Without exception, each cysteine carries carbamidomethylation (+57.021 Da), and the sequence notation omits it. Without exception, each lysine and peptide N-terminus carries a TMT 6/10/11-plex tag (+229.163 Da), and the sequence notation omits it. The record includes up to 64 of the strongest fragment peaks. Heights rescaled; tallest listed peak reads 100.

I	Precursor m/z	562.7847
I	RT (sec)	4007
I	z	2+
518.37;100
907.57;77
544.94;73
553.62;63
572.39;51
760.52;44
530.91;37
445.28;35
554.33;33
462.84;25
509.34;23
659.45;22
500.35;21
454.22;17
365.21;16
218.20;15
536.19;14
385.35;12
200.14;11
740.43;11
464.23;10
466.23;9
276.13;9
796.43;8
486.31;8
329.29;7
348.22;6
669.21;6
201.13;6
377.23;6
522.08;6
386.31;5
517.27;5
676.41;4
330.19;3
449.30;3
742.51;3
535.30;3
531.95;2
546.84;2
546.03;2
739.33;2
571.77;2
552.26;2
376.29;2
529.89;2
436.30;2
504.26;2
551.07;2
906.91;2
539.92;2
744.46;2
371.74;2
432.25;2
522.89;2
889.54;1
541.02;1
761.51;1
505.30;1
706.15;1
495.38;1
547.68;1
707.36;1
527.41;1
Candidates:
1) VGWSTM(ox)QA (prob. 99%)
Precursor mass error: +1.2 ppm
Backbone bonds with an ion: 6 of 7
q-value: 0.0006
Species: Homo sapiens
Precursor neutral mass: 1123.555 Da
Specificity: one end was not made by the enzyme
Order not shown by the fragments: Q7-A8
Fragment assignments:
- 218.20: y2
- 365.21: y3
- 466.23: y4
- 739.33: y6
- 796.43: y7
- 329.29: b1
- 386.31: b2
- 572.39: b3
- 659.45: b4
- 760.52: b5
- 907.57: b6
- 200.14: y2-H2O
- 348.22: y3-NH3
- 449.30: y4-NH3
- 535.30: y5-H2O
- 536.19: y5-NH3
- 742.51: b5-H2O
- 553.62: p-H2O^2
- 761.51: b5 13C

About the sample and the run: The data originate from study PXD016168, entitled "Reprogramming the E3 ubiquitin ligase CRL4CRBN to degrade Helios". Sample species: Homo sapiens. The sample: run type: fraction series; strain: Jurkat; material: cells; health: T-cell acute lymphoblastic leukemia cell line; time: 4 hours; tmt channels: vehicle (DMSO) x3, ALV1 1 µM, ALV2 1 µM; fraction: 19. The protease used was trypsin. Acquisition: CID on Orbitrap Fusion Lumos. Fragment m/z values are accurate only to about 0.5.